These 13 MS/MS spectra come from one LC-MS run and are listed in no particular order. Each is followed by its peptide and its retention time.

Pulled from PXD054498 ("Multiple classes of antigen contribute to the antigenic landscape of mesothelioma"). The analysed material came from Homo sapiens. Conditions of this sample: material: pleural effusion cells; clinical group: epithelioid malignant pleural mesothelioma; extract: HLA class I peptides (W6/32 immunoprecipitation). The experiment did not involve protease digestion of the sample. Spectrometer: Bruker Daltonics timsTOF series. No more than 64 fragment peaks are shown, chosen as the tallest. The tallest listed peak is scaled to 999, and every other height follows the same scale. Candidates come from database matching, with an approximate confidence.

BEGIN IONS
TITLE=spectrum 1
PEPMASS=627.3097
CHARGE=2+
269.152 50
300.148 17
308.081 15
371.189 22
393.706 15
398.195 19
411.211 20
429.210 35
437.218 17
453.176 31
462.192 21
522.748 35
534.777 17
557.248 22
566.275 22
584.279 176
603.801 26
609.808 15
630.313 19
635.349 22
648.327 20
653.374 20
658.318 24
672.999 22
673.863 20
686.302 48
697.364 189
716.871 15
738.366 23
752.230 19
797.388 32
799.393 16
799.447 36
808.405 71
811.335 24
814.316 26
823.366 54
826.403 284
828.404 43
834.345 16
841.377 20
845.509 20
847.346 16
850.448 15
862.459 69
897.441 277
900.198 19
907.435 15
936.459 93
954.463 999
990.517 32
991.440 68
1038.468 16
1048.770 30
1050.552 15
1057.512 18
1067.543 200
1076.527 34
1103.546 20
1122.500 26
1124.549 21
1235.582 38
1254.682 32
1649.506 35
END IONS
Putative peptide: GEIGAEIWEHL
Estimated confidence: confident
Lower-ranked matches: none
Peak identities:
- y2, 269.152
- y3, 398.195
- y4, 584.279
- y5, 697.364
- y6, 826.403
- y7, 897.441
- y8, 954.463
- y9, 1067.543
- b3, 300.148
- b6, 557.248
- b10, 1122.500
- y4-H2O, 566.275
- y6-H2O, 808.405
- y8-H2O, 936.459
- int. EIGA, 371.189
- int. EIW, 429.210
Retention time: 50.6 min

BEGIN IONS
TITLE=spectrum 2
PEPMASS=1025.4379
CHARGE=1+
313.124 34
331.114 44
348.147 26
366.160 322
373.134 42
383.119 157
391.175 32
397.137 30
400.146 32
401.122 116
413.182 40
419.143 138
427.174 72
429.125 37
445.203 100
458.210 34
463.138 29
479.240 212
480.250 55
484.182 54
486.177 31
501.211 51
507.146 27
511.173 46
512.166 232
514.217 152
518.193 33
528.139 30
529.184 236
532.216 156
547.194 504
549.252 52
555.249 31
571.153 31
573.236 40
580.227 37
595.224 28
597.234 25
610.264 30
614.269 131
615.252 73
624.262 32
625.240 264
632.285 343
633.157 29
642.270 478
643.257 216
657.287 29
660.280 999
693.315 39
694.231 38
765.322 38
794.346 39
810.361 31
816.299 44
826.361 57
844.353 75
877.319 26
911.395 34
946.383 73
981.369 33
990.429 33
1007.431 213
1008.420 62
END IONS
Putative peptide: QSDSELPSY
Estimated confidence: confident
Lower-ranked matches: none
Peak identities:
- y3, 366.160
- y4, 479.240
- y7, 810.361
- b3, 331.114
- b5, 547.194
- b6, 660.280
- b8, 844.353
- y3-H2O, 348.147
- b4-H2O, 400.146
- b4-NH3, 401.122
- b5-H2O, 529.184
- b6-H2O, 642.270
- b6-NH3, 643.257
- b8-H2O, 826.361
- a6, 632.285
- parent-H2O, 1007.431
- parent-NH3, 1008.420
- y4+i, 480.250
Retention time: 19.8 min

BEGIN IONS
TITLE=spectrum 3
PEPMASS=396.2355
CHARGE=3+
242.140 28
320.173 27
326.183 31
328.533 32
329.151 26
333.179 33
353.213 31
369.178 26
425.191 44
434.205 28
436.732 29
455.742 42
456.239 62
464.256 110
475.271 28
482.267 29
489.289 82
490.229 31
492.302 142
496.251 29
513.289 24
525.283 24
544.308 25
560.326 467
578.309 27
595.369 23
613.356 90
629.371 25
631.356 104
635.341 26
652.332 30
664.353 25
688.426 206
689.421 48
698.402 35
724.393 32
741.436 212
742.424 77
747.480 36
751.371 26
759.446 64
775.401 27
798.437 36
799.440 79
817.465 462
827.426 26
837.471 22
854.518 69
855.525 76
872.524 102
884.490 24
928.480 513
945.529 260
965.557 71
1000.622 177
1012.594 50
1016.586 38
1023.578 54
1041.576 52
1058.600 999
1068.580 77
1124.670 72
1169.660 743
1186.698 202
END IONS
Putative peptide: KLQEKARKW
Estimated confidence: confident
Lower-ranked matches: none
Peak identities:
- y2, 333.179
- y3, 489.289
- y4, 560.326
- y5, 688.426
- y6, 817.465
- y7, 945.529
- y8, 1058.600
- b6, 698.402
- b7, 854.518
- y6-H2O, 799.440
- y7-NH3, 928.480
- y7-H2O²⁺, 464.256
- y8-NH3, 1041.576
- b3-NH3, 353.213
- b4-NH3, 482.267
- b7-NH3, 837.471
- b8-NH3, 965.557
- parent, 1186.698
- y5+i, 689.421
Retention time: 7.0 min

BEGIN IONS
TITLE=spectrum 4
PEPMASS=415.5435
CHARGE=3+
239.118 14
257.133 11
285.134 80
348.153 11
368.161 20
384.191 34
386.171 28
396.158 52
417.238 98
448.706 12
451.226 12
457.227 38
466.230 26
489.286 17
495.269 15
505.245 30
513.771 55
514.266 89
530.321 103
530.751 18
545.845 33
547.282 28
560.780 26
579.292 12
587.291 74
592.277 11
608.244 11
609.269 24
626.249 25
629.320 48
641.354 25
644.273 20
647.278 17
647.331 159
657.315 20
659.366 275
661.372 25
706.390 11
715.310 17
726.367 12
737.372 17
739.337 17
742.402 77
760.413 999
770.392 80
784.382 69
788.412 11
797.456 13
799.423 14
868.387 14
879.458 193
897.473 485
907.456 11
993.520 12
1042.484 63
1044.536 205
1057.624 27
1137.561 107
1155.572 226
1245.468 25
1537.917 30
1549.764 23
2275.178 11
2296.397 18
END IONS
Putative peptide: AEFHTELERL
Estimated confidence: confident
Lower-ranked matches: none
Peak identities:
- y3, 417.238
- y4, 530.321
- y5, 659.366
- y6, 760.413
- y7, 897.473
- y8, 1044.536
- y9²⁺, 587.291
- b3, 348.153
- b6, 715.310
- y5-H2O, 641.354
- y6-H2O, 742.402
- y7-H2O, 879.458
- y8-H2O²⁺, 513.771
- y8-NH3²⁺, 514.266
- y9-H2O, 1155.572
- int. FH-CO, 257.133
- int. FH, 285.134
Retention time: 25.7 min

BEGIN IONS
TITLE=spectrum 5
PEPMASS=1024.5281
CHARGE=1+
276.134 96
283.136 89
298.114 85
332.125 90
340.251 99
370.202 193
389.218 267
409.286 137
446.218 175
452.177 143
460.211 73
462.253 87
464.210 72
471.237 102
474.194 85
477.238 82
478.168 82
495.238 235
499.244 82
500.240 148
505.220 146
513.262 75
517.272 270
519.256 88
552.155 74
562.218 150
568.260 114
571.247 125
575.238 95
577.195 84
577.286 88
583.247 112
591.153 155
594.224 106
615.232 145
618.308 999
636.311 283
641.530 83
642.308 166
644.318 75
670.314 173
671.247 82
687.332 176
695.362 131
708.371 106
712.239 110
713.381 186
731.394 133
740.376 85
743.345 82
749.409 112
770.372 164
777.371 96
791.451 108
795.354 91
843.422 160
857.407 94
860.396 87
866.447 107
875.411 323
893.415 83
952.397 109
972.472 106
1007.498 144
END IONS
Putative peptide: FQIQTSTSL
Estimated confidence: confident
Lower-ranked matches: none
Peak identities:
- y6, 636.311
- y7, 749.409
- b2, 276.134
- b3, 389.218
- b4, 517.272
- b5, 618.308
- b8, 893.415
- y7-H2O, 731.394
- y8-NH3, 860.396
- b4-H2O, 499.244
- b4-NH3, 500.240
- b6-H2O, 687.332
- b8-H2O, 875.411
- parent-NH3, 1007.498
- int. QIQ, 370.202
Retention time: 32.4 min

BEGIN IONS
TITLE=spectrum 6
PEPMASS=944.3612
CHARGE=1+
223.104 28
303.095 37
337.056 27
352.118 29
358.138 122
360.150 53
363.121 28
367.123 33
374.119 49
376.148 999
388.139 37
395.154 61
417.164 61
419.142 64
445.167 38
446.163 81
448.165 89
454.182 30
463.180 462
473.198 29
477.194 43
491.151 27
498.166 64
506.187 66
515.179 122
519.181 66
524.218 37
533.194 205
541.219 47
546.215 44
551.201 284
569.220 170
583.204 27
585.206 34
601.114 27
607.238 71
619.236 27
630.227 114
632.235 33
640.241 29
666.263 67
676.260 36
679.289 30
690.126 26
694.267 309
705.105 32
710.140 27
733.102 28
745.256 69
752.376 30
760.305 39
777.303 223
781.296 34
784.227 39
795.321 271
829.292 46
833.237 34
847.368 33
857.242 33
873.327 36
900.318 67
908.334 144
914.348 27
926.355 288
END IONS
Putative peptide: YSSGSSPEM
Estimated confidence: confident
Lower-ranked matches: none
Peak identities:
- y3, 376.148
- y4, 463.180
- y6, 607.238
- y7, 694.267
- y8, 781.296
- b4, 395.154
- b6, 569.220
- b7, 666.263
- b8, 795.321
- y3-H2O, 358.138
- y4-H2O, 445.167
- y7-H2O, 676.260
- b6-H2O, 551.201
- b8-H2O, 777.303
- a2, 223.104
- a6, 541.219
- parent-H2O, 926.355
Retention time: 10.2 min

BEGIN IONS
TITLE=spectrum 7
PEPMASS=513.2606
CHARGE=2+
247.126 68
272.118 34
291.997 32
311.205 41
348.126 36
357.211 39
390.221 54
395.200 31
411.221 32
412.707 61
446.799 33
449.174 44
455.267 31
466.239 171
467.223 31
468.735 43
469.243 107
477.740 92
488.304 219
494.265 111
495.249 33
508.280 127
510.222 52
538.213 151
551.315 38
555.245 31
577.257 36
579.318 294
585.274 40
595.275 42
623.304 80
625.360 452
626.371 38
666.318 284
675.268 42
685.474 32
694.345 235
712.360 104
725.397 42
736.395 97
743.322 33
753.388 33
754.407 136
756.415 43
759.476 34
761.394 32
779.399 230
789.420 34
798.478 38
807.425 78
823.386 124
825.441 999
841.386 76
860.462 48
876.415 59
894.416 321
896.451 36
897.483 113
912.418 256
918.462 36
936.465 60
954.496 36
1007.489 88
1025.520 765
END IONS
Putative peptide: AEAEHKIDL
Estimated confidence: confident
Lower-ranked matches: none
Peak identities:
- y2, 247.126
- y4, 488.304
- y5, 625.360
- y6, 754.407
- y7, 825.441
- y8, 954.496
- y8²⁺, 477.740
- b3, 272.118
- b5, 538.213
- b6, 666.318
- b7, 779.399
- b8, 894.416
- y6-H2O, 736.395
- y7-H2O, 807.425
- y8-H2O, 936.465
- y8-H2O²⁺, 468.735
- y8-NH3²⁺, 469.243
- b7-H2O, 761.394
- b8-H2O, 876.415
- a5, 510.222
- parent, 1025.520
- int. KID, 357.211
- int. EHK, 395.200
- int. AEHK, 466.239
- int. HKID, 494.265
- int. EHKI, 508.280
- y5+i, 626.371
Retention time: 13.6 min

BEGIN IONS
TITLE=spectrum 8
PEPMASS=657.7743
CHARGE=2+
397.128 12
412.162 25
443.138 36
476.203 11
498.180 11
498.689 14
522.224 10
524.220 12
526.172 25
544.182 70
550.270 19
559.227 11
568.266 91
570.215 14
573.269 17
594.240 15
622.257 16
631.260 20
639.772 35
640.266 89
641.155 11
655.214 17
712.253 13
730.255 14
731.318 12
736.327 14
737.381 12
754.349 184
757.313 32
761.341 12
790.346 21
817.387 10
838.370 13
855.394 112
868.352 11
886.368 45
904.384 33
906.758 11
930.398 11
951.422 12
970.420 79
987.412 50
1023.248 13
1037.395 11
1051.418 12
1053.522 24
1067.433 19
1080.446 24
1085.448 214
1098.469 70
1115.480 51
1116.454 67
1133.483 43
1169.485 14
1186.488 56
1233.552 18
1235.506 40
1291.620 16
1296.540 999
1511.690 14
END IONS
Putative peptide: QTDDTWRTEY
Estimated confidence: confident
Lower-ranked matches: none
Peak identities:
- y3, 412.162
- y4, 568.266
- y5, 754.349
- y6, 855.394
- y7, 970.420
- y8, 1085.448
- y9, 1186.488
- b9, 1133.483
- y4-H2O, 550.270
- y5-H2O, 736.327
- y6-NH3, 838.370
- y8-H2O, 1067.433
- y9-NH3, 1169.485
- b4-NH3, 443.138
- b5-NH3, 544.182
- b6-NH3, 730.255
- b7-NH3, 886.368
- b8-NH3, 987.412
- b9-H2O, 1115.480
- b9-NH3, 1116.454
- int. WRTE, 573.269
Retention time: 17.6 min

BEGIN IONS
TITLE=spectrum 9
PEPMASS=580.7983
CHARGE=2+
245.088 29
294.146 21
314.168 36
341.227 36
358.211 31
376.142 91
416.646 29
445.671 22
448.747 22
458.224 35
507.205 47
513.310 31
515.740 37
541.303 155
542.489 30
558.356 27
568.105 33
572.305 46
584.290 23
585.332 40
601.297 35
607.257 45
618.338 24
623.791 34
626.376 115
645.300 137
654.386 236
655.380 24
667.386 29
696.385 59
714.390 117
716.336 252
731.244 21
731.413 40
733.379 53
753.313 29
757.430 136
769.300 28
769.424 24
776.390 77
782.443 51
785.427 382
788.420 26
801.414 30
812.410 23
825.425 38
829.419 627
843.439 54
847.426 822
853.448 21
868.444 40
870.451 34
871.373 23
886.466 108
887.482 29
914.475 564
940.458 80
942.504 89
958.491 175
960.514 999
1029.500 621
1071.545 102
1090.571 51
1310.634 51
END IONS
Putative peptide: AEIARLMEDL
Estimated confidence: confident
Lower-ranked matches: none
Peak identities:
- y4, 507.205
- y6, 776.390
- y7, 847.426
- y8, 960.514
- b3, 314.168
- b5, 541.303
- b6, 654.386
- b7, 785.427
- b8, 914.475
- b9, 1029.500
- y7-H2O, 829.419
- y8-H2O, 942.504
- y9-H2O, 1071.545
- a5, 513.310
- a7, 757.430
- a8, 886.466
- int. IAR, 341.227
- b6+i, 655.380
- a8+i, 887.482
Retention time: 46.0 min

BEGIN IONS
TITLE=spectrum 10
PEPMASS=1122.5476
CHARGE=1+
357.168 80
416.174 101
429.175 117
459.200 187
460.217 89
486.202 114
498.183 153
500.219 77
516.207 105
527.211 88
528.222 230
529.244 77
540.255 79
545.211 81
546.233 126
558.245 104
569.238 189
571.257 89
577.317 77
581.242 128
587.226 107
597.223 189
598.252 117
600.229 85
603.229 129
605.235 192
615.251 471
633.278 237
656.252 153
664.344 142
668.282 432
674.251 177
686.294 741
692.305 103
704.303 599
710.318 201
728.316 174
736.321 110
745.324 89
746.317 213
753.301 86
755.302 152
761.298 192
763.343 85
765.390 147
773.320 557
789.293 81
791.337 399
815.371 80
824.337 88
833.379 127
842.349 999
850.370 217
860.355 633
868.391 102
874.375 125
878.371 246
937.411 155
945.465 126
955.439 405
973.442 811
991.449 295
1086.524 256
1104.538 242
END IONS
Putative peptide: VEETSSASSLL
Estimated confidence: confident
Lower-ranked matches: none
Peak identities:
- y6, 577.317
- y7, 664.344
- y8, 765.390
- b4, 459.200
- b5, 546.233
- b6, 633.278
- b7, 704.303
- b8, 791.337
- b9, 878.371
- b10, 991.449
- b5-H2O, 528.222
- b6-H2O, 615.251
- b7-H2O, 686.294
- b8-H2O, 773.320
- b9-H2O, 860.355
- b10-H2O, 973.442
- a8, 763.343
- a9, 850.370
- parent-H2O, 1104.538
Retention time: 27.4 min

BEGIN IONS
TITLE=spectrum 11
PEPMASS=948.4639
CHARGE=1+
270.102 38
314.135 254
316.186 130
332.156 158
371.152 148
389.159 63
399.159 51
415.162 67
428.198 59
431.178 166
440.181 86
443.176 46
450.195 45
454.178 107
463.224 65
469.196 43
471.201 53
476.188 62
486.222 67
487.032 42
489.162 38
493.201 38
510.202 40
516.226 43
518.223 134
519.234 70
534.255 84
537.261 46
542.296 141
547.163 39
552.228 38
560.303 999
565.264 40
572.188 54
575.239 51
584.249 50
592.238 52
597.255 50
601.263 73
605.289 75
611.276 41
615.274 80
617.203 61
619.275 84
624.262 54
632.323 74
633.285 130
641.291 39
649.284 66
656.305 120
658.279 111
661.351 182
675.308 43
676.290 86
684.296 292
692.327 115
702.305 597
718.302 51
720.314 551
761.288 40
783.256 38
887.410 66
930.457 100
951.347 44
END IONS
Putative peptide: GETTPFSPL
Estimated confidence: confident
Lower-ranked matches: none
Peak identities:
- y3, 316.186
- y5, 560.303
- y6, 661.351
- b4, 389.159
- b5, 486.222
- b6, 633.285
- b7, 720.314
- y5-H2O, 542.296
- b4-H2O, 371.152
- b6-H2O, 615.274
- b7-H2O, 702.305
- a6, 605.289
- a7, 692.327
- parent-H2O, 930.457
- int. PFS, 332.156
Retention time: 38.7 min

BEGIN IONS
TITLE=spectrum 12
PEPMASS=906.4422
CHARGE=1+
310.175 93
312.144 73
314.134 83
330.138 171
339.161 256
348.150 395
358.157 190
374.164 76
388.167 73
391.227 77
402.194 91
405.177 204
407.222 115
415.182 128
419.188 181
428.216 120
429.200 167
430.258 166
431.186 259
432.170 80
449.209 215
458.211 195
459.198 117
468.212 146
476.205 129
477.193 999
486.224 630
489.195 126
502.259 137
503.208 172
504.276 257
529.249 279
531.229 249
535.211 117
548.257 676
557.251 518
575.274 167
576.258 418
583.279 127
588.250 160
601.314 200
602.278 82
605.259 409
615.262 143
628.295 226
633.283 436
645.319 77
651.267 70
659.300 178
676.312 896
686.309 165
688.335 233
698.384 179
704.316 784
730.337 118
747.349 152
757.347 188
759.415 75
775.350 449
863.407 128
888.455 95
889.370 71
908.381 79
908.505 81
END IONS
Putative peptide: FAEEVGAAL
Estimated confidence: confident
Lower-ranked matches: none
Peak identities:
- y5, 430.258
- y7, 688.335
- b3, 348.150
- b4, 477.193
- b5, 576.258
- b6, 633.283
- b7, 704.316
- b8, 775.350
- b6-H2O, 615.262
- b7-H2O, 686.309
- b8-H2O, 757.347
- a5, 548.257
- a7, 676.312
- a8, 747.349
- parent-H2O, 888.455
- int. EEV, 358.157
- int. EEVG, 415.182
Retention time: 31.2 min

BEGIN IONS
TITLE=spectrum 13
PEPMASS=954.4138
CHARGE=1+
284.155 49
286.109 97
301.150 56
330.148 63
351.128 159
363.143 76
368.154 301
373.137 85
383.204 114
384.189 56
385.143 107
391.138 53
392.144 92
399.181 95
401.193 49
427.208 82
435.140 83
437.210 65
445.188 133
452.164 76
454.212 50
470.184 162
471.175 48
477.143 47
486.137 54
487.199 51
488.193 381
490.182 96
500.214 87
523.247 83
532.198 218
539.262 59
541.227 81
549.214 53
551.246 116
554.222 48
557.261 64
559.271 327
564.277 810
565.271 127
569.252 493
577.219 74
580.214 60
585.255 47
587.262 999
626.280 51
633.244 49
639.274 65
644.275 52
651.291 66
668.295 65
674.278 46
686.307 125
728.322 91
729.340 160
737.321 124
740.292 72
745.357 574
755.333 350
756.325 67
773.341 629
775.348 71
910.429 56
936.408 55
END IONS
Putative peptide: STDSPVWY
Estimated confidence: confident
Lower-ranked matches: none
Peak identities:
- y2, 368.154
- y4, 564.277
- y5, 651.291
- b4, 391.138
- b5, 488.193
- b6, 587.262
- b7, 773.341
- b4-H2O, 373.137
- b5-H2O, 470.184
- b6-H2O, 569.252
- b7-H2O, 755.333
- a4, 363.143
- a6, 559.271
- parent-H2O, 936.408
- int. SPV, 284.155
- int. PVW, 383.204
- int. DSPV, 399.181
- y4+i, 565.271
- b7-H2O+i, 756.325
Retention time: 31.9 min